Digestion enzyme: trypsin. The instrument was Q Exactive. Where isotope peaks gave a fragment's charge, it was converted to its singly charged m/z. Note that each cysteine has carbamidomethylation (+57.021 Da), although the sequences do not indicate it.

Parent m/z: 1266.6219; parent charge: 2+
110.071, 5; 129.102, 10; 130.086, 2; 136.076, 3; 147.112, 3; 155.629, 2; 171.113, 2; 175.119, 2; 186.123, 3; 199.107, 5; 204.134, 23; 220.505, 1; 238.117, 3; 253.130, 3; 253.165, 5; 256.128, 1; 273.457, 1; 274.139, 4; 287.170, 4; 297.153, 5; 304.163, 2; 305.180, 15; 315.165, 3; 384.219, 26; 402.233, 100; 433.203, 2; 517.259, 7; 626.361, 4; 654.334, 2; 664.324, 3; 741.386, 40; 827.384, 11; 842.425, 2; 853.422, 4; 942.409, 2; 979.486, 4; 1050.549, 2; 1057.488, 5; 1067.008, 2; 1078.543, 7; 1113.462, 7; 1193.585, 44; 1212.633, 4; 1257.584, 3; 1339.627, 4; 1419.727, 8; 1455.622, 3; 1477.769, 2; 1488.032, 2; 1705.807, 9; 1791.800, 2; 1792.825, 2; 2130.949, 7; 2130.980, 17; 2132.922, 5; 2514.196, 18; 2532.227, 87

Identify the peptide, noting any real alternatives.
LRDIQDTHVDLLGNDYFDPTGK
How sure: almost certain

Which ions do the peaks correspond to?
immonium H = 110.071, y1-H2O = 129.102, y1-NH3 = 130.086, immonium Y = 136.076, y1 = 147.112, LG internal = 171.113, y2-H2O = 186.123, PT internal = 199.107, y2 = 204.134, PTG-H2O internal = 238.117, b2-NH3 = 253.165, PTG internal = 256.128, y3-H2O = 287.170, y3 = 305.180, y4-H2O = 384.219, y4 = 402.233, y5 = 517.259, b5 = 626.361, y6 = 664.324, b6 = 741.386, y7 = 827.384, b7 = 842.425, b15++ = 853.422, y8 = 942.409, b8 = 979.486, b18-NH3++ = 1057.488, b9 = 1078.543, y10 = 1113.462, b10 = 1193.585, precursor-H2O++ = 1257.584, y12 = 1339.627, b12 = 1419.727, b15 = 1705.807, b18 = 2130.980, precursor = 2532.227

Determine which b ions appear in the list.
b5, b6, b7, b8, b9, b10, b12, b15 and b18.

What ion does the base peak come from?
The peak at m/z 402.233 comes from y4, that is, the last 4 residues (PTGK), charge 1+.

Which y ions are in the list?
y1, y2, y3, y4, y5, y6, y7, y8, y10 and y12.

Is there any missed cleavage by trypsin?
Count: 1. Location: after R2.